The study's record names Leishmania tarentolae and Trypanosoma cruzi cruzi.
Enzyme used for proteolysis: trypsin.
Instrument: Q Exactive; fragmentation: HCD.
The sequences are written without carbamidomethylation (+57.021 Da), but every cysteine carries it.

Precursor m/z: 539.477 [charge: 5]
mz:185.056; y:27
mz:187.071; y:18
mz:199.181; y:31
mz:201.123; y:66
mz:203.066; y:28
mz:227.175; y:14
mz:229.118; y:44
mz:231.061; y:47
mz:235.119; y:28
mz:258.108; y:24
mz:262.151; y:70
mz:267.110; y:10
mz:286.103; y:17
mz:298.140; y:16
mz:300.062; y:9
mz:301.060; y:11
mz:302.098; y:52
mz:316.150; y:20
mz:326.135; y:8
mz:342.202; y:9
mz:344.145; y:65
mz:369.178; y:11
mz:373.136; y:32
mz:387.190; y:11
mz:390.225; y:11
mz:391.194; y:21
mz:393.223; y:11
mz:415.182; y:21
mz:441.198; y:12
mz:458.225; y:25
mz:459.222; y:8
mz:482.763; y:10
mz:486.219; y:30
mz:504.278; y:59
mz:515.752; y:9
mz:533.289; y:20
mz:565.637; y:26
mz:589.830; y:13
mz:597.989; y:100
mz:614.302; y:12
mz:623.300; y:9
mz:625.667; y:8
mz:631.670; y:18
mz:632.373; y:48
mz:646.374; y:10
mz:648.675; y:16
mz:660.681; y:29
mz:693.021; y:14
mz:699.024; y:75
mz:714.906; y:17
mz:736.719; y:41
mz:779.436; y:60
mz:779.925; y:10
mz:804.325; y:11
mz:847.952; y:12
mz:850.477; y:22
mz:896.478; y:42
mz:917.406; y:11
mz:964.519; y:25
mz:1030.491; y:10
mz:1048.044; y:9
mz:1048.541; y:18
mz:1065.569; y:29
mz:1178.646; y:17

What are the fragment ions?
262.151: y2, 391.194: y3, 504.278: y4, 632.373: y5, 779.436: y6, 390.225: y6^2, 850.477: y7, 964.519: y8, 482.763: y8^2, 1065.569: y9, 533.289: y9^2, 1178.646: y10, 589.830: y10^2, 646.374: y11^2, 714.906: y12^2, 847.952: y14^2, 565.637: y14^3, 896.478: y15^2, 597.989: y15^3, 631.670: y16^3, 660.681: y17^3, 699.024: y18^3, 736.719: y19^3, 258.108: b3, 373.136: b4, 486.219: b5, 1048.541: y9-NH3, 458.225: a5, 185.056: internal DS-H2O, 187.071: internal AD, 199.181: internal LL-CO, 201.123: internal DL-CO, 203.066: internal DS, 227.175: internal LL, 229.118: internal DL, 231.061: internal DD, 235.119: internal PH, 267.110: internal HE, 298.140: internal LDS-H2O, 302.098: internal ADD, 316.150: internal LDS, 342.202: internal DLL, 344.145: internal DDL, 415.182: internal ADDL, 614.302: internal PHEHL

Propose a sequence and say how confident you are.
AADDLLDSTPHEHLLTNAFKLESR
Conf.: 99%
Other possibilities: none close

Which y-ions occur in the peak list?
y2, y3, y4, y5, y6, y7, y8, y9, y10, y11, y12, y14, y15, y16, y17, y18 and y19.

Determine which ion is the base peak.
m/z 597.989: y15^3, the last 15 residues (PHEHLLTNAFKLESR), charge 3+.